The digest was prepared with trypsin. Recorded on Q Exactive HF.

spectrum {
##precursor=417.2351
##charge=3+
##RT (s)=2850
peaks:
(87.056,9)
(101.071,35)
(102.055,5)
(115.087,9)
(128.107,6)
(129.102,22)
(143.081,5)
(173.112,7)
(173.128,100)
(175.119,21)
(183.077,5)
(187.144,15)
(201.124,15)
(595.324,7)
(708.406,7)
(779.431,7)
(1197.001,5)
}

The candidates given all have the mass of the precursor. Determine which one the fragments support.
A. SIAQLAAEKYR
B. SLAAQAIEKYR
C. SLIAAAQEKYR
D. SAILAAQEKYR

B, i.e. SLAAQAIEKYR.

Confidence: firm
Peak labels: immonium Q at 101.071 | immonium E at 102.055 | internal AA-CO at 115.087 | internal AA at 143.081 | a2 at 173.128 | y1 at 175.119 | b2 at 201.124 | y4 at 595.324 | y5 at 708.406 | y6 at 779.431